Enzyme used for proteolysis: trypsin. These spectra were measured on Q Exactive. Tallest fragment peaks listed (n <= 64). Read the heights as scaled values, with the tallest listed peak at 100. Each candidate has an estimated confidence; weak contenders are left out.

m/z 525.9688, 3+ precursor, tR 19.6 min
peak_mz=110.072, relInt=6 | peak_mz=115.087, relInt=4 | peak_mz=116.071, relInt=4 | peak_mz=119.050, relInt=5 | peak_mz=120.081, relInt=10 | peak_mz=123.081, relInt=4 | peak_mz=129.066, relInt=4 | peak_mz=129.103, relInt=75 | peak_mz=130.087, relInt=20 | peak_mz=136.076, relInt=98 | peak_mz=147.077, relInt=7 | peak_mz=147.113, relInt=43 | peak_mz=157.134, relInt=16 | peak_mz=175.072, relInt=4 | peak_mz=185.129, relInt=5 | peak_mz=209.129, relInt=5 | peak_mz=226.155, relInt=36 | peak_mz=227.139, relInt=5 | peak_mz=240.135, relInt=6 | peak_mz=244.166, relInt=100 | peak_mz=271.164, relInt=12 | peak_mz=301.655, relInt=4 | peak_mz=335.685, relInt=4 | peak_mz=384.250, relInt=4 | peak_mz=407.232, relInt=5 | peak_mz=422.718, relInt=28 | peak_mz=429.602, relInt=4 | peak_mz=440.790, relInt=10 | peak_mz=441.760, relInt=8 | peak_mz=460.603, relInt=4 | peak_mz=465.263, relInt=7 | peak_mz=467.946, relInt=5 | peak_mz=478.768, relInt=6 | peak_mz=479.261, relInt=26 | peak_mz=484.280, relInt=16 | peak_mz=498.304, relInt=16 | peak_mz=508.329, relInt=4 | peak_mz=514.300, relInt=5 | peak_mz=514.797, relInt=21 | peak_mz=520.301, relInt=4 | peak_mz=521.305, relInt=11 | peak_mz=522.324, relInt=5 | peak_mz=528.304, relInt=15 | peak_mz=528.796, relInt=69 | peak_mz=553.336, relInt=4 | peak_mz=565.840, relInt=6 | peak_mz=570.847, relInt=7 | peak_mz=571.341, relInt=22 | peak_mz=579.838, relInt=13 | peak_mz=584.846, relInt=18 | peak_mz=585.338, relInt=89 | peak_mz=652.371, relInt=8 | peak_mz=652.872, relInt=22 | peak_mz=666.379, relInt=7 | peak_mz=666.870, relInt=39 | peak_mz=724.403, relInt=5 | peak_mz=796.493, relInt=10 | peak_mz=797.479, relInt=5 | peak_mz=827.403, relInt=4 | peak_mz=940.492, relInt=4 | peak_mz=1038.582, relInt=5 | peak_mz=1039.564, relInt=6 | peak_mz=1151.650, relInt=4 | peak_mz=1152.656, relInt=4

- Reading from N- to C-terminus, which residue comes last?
  Lysine, K.

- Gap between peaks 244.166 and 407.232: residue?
  gap=163.066; residue=tyrosine (Y); residue mass=163.063

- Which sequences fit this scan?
  #1 SSN[Deamidated]RRIEIVLYPK [good, 95%]

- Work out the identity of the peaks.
  129.103 y(1)-H2O, 130.087 y(1)-NH3, 136.076 imm. Y, 147.077 a(2), 147.113 y(1), 175.072 b(2), 226.155 y(2)-H2O, 227.139 y(2)-NH3, 244.166 y(2), 301.655 b(5)++, 407.232 y(3), 422.718 b(7)++, 429.602 y(10)+++, 467.946 y(11)+++, 479.261 b(8)++, 528.796 b(9)++, 585.338 b(10)++, 666.870 b(11)++, 827.403 b(7)-NH3, 940.492 b(8)-NH3, 1038.582 b(9)-H2O, 1039.564 b(9)-NH3, 1151.650 b(10)-H2O, 1152.656 b(10)-H2O isotope